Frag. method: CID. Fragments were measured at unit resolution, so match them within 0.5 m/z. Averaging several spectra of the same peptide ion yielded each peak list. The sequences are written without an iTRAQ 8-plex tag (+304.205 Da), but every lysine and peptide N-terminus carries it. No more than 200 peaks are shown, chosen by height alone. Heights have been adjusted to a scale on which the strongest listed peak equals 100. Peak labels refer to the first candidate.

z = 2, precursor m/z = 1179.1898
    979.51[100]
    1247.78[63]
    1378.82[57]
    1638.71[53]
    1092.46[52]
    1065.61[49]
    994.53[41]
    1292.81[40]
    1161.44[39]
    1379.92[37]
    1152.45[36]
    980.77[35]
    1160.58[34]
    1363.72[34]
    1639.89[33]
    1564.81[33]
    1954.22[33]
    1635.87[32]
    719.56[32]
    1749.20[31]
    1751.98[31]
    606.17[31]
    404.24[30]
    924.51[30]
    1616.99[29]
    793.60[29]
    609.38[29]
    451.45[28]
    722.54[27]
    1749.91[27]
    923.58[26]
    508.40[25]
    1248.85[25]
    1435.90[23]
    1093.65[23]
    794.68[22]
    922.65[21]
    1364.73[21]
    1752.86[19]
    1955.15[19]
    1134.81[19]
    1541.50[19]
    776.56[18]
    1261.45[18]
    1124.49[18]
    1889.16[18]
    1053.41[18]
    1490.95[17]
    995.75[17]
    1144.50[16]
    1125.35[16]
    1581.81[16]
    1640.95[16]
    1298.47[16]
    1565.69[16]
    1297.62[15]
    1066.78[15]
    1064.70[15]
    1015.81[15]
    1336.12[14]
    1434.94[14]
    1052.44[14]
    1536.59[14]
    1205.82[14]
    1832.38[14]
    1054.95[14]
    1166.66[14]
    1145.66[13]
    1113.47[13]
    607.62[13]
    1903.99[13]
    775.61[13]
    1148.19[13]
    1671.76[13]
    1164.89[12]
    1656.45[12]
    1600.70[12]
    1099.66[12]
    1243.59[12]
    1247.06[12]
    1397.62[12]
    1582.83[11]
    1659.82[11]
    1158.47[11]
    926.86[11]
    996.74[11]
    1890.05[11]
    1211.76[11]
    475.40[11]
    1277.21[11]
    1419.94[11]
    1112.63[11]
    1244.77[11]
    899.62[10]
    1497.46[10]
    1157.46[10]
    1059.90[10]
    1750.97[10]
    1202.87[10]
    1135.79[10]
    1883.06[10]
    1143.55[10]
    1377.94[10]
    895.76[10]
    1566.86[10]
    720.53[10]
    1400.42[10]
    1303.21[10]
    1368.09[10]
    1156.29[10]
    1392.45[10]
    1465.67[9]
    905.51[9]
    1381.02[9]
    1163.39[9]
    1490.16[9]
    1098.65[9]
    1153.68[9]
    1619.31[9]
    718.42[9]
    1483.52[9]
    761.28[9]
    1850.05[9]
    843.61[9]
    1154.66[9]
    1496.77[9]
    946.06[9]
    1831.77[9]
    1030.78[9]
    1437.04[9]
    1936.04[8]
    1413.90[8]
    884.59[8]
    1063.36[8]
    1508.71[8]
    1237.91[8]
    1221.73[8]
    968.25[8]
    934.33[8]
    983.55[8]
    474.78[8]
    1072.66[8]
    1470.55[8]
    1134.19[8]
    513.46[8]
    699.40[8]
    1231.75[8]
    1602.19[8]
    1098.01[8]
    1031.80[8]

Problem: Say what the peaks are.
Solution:
- y2 +GK, 508.40
- y3 +T, 609.38
- y4 +L, 722.54
- y5 +A, 793.60
- y6 +E, 922.65
- y7 +G, 979.51
- y8 +L, 1092.46
- y9 +L, 1205.82
- y10 +S, 1292.81
- y11 +A, 1363.72
- y12 +A, 1434.94
- y13 +F, 1581.81
- y14 +G, 1638.71
- y15 +I, 1751.98
- y16 +M, 1883.06
- y17 +A, 1954.22
- b1 +V, 404.24
- b2 +A, 475.40
- b3 +M, 606.17
- b4 +I, 719.56
- b6 +GF, 923.58
- b7 +A, 994.53
- b8 +A, 1065.61
- b9 +S, 1152.45
- b11 +LL, 1378.82
- b13 +GE, 1564.81
- b14 +A, 1635.87
- b16 +LT, 1850.05
- y17-H2O, 1936.04
- b6-H2O or y6-NH3, 905.51
- b4 iso1, 720.53
- b8 iso1, 1066.78
- y8 iso1, 1093.65
- y11 iso1, 1364.73
- b11 iso1, 1379.92
- b13 iso1, 1565.69
- y13 iso1, 1582.83
- y14 iso1, 1639.89
- y15 iso1, 1752.86
- y17 iso1, 1955.15

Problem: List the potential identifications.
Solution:
#1 VAMIGFAASLLGEALTGK 99%

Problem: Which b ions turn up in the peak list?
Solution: b1, b2, b3, b4, b6, b7, b8, b9, b11, b13, b14 and b16.